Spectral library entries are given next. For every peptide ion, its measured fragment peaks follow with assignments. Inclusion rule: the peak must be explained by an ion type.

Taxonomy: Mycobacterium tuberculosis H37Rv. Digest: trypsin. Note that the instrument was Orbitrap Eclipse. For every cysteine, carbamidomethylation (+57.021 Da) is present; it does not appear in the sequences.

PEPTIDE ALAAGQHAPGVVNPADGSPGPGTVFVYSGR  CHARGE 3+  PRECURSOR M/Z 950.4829
{155.08, 4} [int(PG)]
{157.13, 5} [a2]
{175.12, 4} [y1]
{256.16, 4} [b3]
{284.13, 12} [int(PAD)]
{319.17, 7} [y3]
{341.15, 9} [int(PADG)]
{398.17, 6} [int(NPAD)]
{428.18, 7} [int(PADGS)]
{482.24, 15} [y4]
{541.79, 14} [y10^2]
{570.30, 8} [y11^2]
{581.31, 7} [y5]
{593.82, 6} [b13^2]
{609.82, 5} [y12-18^2]
{618.82, 48} [y12^2]
{649.34, 10} [b7]
{692.38, 4} [a8]
{720.38, 37} [b8]
{728.38, 20} [y6]
{817.42, 4} [b9]
{827.44, 14} [y7]
{832.41, 8} [y17^2]
{874.46, 5} [b10]
{928.49, 6} [y8]
{945.53, 5} [a11]
{973.52, 20} [b11]
{985.51, 4} [y9]
{1065.54, 4} [y22^2]
{1072.59, 26} [b12]
{1082.56, 18} [y10]
{1139.58, 22} [y11]
{1186.63, 41} [b13]
{1236.64, 100} [y12]
{1323.67, 4} [y13]
{1380.69, 12} [y14]
{1469.76, 4} [b16]
{1495.73, 5} [y15]
Estimated probability: 0.99

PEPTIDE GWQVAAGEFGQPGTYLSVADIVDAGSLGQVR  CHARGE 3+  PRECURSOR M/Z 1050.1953
{159.08, 8} [int(GT)]
{159.09, 7} [imm W]
{175.12, 23} [y1]
{226.12, 10} [int(QP)]
{244.11, 11} [b2]
{256.13, 8} [int(PGT)]
{274.19, 14} [y2]
{315.14, 13} [int(WQ)]
{372.17, 28} [b3]
{459.27, 35} [y4]
{525.25, 10} [b5-17]
{532.27, 16} [int(PGTYL)]
{542.28, 14} [b5]
{613.31, 25} [b6]
{619.31, 12} [int(PGTYLS)]
{642.33, 11} [y13-17^2]
{659.38, 23} [y6]
{670.33, 11} [b7]
{716.41, 74} [y7]
{787.44, 60} [y8]
{799.37, 20} [b8]
{902.47, 92} [y9]
{1001.54, 100} [y10]
{1009.52, 14} [y20^2]
{1131.52, 18} [b11]
{1229.65, 64} [y12]
{1300.69, 56} [y13]
Estimated probability: 0.99